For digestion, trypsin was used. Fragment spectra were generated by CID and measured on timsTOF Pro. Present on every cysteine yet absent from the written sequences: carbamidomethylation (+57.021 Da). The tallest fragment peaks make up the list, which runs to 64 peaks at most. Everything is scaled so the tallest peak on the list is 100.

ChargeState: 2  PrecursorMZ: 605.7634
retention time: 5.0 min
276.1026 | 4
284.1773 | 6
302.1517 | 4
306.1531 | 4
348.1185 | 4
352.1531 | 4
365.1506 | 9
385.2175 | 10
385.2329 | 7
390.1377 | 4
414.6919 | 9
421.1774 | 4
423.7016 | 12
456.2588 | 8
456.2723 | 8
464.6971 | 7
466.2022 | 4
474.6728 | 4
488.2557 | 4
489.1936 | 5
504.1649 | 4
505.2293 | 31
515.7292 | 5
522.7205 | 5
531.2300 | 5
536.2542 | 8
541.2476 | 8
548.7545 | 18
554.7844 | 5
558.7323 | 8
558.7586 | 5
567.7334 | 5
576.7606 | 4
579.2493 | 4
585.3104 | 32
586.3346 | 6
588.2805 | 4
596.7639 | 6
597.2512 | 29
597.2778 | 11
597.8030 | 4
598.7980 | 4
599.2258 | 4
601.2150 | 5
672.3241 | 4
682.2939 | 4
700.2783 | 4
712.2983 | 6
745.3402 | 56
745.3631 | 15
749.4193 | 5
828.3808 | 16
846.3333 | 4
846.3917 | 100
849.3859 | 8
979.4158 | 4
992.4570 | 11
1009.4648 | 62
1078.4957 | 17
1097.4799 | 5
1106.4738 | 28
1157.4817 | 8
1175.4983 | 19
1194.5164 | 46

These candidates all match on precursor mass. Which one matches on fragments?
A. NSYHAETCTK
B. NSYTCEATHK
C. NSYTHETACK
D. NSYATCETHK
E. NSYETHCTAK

Best fit: B
The number of matched b and y ions is 3 for A, 9 for B, 5 for C, 5 for D and 3 for E.

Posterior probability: 99%
Peaks accounted for:
| m/z | ion |
|---|---|
| 284.1773 | y2+ |
| 385.2175 | y3+ |
| 456.2588 | y4+ |
| 585.3104 | y5+ |
| 745.3402 | y6+ |
| 846.3917 | y7+ |
| 423.7016 | y7++ |
| 1009.4648 | y8+ |
| 505.2293 | y8++ |
| 548.7545 | y9++ |
| 365.1506 | b3+ |
| 466.2022 | b4+ |
| 828.3808 | y7-H2O+ |
| 414.6919 | y7-H2O++ |
| 1078.4957 | y9-H2O+ |
| 348.1185 | b3-NH3+ |
| 596.7639 | precursor-H2O++ |
| 597.2512 | precursor-NH3++ |
| 352.1531 | int SYT |